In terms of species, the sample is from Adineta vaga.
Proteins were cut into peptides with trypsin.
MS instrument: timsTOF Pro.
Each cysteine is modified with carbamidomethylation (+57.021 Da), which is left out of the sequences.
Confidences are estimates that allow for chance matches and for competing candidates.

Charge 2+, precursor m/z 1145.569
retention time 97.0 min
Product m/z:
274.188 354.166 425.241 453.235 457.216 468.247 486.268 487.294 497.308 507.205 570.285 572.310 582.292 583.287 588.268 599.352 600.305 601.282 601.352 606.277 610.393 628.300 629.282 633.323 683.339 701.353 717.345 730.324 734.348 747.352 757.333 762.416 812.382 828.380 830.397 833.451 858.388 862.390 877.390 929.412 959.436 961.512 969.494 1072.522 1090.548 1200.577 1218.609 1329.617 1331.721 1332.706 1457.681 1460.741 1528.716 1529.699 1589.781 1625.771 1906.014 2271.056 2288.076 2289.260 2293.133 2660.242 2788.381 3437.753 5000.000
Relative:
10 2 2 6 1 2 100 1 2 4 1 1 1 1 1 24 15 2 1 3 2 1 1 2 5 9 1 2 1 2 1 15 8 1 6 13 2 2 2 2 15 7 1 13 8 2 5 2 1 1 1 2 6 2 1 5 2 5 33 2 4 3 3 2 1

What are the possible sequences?
1. (-17.03)-QIEVFTEELQEQAYIPDVR | 0.99

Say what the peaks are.
274.188  y2+
354.166  b3+
425.241  a4+
453.235  b4+
486.268  y4+
507.205  internal FTEE
572.310  a5+
582.292  b5-H2O+
599.352  y5+
600.305  b5+
683.339  b6-H2O+
701.353  b6+
762.416  y6+
812.382  b7-H2O+
830.397  b7+
833.451  y7+
959.436  b8+
961.512  y8+
1072.522  b9+
1090.548  y9+
1200.577  b10+
1218.609  y10+
1329.617  b11+
1457.681  b12+
1460.741  y12+
1528.716  b13+
1589.781  y13+

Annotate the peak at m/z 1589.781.
The peak at m/z 1589.781 belongs to y13+, i.e. the last 13 residues (EELQEQAYIPDVR), charge 1+.

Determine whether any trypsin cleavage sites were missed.
The peptide contains none.

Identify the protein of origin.
Eukaryotic translation initiation factor 3 subunit L (EDS130_LOCUS2582, A0A813PKG2, Adineta ricciae), residues 417 to 435 (not unique: other genes encoding it, 5).

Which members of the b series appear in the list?
b3, b4, b5, b6, b7, b8, b9, b10, b11, b12 and b13.